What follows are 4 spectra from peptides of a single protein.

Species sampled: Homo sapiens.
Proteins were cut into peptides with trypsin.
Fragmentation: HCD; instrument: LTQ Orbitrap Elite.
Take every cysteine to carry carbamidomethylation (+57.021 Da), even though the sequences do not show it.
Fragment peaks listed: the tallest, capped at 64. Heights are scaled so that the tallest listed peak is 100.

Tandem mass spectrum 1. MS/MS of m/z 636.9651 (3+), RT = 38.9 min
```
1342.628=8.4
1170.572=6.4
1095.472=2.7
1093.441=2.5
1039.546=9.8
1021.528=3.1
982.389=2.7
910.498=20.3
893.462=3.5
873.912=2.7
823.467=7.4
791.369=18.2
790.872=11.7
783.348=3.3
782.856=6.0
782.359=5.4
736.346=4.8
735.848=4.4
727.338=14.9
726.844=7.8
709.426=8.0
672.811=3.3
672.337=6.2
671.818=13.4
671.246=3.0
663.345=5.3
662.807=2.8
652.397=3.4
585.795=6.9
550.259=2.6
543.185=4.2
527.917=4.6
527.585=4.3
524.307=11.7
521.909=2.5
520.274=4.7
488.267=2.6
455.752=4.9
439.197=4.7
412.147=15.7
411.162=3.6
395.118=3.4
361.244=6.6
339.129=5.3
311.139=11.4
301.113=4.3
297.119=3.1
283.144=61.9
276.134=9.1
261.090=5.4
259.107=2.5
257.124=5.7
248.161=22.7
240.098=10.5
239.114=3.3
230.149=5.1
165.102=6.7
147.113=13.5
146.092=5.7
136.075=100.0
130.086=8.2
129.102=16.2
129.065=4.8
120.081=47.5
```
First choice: YFQQGDMESNGKYITK (very strong, 99%)
Matched peaks: 120.081 imm F | 129.102 y1-H2O | 130.086 y1-NH3 | 136.075 imm Y | 147.113 y1 | 230.149 y2-H2O | 248.161 y2 | 257.124 QQ internal | 261.090 ME internal | 276.134 FQ internal | 283.144 a2 | 301.113 QGD internal | 311.139 b2 | 361.244 y3 | 439.197 b3 | 455.752 y8(2+) | 520.274 y9(2+) | 524.307 y4 | 585.795 y10(2+) | 652.397 y5 | 662.807 y12-H2O(2+) | 671.818 y12(2+) | 709.426 y6 | 726.844 y13-H2O(2+) | 727.338 y13-NH3(2+) | 735.848 y13(2+) | 736.346 y13(2+) M+1 | 790.872 y14-H2O(2+) | 791.369 y14-NH3(2+) | 823.467 y7 | 910.498 y8 | 1021.528 y9-H2O | 1039.546 y9 | 1170.572 y10 | 1342.628 y12

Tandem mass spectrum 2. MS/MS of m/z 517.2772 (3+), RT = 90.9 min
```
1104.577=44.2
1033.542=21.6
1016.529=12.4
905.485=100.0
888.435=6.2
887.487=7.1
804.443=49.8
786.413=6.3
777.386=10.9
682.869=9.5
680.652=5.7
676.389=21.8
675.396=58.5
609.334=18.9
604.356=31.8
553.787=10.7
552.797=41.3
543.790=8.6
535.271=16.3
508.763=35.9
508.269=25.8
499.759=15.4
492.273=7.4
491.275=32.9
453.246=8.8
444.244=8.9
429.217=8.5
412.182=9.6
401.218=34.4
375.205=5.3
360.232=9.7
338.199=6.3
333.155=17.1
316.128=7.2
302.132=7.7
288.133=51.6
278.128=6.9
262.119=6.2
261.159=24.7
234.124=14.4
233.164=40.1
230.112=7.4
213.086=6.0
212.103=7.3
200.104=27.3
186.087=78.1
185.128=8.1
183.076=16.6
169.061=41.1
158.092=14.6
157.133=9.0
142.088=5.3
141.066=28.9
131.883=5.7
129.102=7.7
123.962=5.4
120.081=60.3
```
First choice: ANFLAQTEALMRGK (very strong, 99%)
Matched peaks: 120.081 imm F | 129.102 y1-H2O | 157.133 LA-CO internal | 158.092 a2 | 169.061 b2-NH3 | 185.128 LA internal | 186.087 b2 | 200.104 AQ internal | 212.103 QT-H2O internal | 230.112 QT internal | 233.164 FL-CO internal | 234.124 NF-CO internal | 261.159 FL internal | 262.119 NF internal | 302.132 TEA internal | 316.128 b3-NH3 | 333.155 b3 | 338.199 y6(2+) | 360.232 y3 | 375.205 NFL internal | 429.217 b4-NH3 | 444.244 y8-H2O(2+) | 453.246 y8(2+) | 491.275 y4 | 508.269 y9-H2O(2+) | 508.763 y9-NH3(2+) | 543.790 y10-H2O(2+) | 552.797 y10(2+) | 604.356 y5 | 609.334 y11(2+) | 675.396 y6 | 682.869 y12(2+) | 804.443 y7 | 905.485 y8 | 1016.529 y9-NH3 | 1033.542 y9 | 1104.577 y10

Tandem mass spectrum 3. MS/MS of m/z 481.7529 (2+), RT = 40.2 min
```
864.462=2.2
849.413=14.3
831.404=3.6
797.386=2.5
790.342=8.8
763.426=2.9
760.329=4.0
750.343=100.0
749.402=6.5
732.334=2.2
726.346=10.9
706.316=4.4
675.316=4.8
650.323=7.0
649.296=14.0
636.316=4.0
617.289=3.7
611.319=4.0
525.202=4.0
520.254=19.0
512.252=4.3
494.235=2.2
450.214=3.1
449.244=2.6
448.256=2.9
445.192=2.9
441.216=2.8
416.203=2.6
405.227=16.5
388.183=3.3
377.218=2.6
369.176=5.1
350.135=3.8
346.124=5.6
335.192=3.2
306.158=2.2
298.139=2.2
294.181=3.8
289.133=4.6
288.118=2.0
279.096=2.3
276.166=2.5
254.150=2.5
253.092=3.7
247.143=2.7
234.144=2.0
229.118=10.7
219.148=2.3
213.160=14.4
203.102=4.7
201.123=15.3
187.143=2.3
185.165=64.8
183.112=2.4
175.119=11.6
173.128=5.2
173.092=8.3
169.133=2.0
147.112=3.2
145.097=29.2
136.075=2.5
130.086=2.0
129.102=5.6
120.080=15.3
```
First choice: LVTEDVMR (very strong, 99%)
Matched peaks: 173.128 VT-CO internal | 175.119 y1 | 183.112 VT-H2O internal | 185.165 a2 | 201.123 VT internal | 213.160 b2 | 289.133 y2-NH3 | 306.158 y2 | 346.124 TED internal | 405.227 y3 | 416.203 y7-H2O(2+) | 445.192 VTED internal | 520.254 y4 | 649.296 y5 | 732.334 y6-H2O | 750.343 y6 | 831.404 y7-H2O | 849.413 y7

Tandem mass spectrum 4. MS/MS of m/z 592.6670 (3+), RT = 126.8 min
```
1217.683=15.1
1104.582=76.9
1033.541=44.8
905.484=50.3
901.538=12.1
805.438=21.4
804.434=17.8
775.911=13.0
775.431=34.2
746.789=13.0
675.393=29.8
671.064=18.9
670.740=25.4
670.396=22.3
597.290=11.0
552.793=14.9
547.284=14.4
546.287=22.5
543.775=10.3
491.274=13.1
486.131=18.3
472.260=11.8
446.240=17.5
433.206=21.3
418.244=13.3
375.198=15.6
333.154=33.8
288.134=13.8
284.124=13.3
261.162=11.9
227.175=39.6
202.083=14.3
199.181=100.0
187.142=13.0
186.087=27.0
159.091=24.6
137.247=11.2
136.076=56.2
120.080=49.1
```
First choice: LLANFLAQTEALMRGK (very strong, 99%)
Matched peaks: 120.080 imm F | 186.087 AN internal | 199.181 a2 | 227.175 b2 | 333.154 ANF internal | 446.240 LANF internal | 491.274 y4 | 552.793 y10(2+) | 675.393 y6 | 804.434 y7 | 905.484 y8 | 1033.541 y9 | 1104.582 y10

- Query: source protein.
  Glucose-6-phosphate isomerase (GPI, P06744).

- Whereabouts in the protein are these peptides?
  LVTEDVMR (59-66), YFQQGDMESNGKYITK (351-366), LLANFLAQTEALMRGK (425-440), ANFLAQTEALMRGK (427-440).

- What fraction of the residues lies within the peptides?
  40 of 558 residues covered (7%).